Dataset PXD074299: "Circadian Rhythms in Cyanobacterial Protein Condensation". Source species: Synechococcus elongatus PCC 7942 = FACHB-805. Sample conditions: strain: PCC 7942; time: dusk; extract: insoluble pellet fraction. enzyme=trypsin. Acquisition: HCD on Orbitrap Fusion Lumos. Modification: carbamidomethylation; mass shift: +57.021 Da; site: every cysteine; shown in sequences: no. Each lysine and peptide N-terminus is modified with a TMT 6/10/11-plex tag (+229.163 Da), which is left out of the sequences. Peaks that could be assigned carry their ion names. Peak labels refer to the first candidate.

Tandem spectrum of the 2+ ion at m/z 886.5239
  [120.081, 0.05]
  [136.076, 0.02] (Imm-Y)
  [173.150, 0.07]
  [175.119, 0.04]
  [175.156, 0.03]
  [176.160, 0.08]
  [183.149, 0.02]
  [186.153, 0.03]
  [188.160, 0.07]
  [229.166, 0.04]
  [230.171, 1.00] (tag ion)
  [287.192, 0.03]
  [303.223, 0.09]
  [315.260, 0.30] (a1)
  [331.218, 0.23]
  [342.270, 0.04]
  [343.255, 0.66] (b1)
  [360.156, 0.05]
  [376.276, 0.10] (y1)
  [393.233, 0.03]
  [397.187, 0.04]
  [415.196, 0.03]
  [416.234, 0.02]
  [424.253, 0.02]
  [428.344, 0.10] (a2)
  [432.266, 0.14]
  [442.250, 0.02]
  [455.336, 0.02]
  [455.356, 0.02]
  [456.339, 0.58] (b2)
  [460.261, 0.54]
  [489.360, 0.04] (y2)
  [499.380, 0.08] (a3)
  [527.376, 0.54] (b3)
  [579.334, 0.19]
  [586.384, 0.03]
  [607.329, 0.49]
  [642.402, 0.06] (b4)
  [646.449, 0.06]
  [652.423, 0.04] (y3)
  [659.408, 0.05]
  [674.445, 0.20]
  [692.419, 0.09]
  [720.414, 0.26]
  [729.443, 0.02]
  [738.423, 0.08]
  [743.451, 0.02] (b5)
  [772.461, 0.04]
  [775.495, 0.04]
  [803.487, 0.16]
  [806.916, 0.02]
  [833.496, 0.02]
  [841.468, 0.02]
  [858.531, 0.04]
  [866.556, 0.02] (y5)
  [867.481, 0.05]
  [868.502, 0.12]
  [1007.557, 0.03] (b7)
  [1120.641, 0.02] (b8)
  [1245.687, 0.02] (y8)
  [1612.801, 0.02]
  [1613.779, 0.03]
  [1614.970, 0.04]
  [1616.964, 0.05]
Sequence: LLADTYTLYLK
Conf.: 90%
Modifications: only the fixed ones | Calculated mass: 1771.0537 Da | Explained intensity: 48% | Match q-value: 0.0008 | Precursor neutral mass: 1771.033 Da | Order not shown by the fragments: none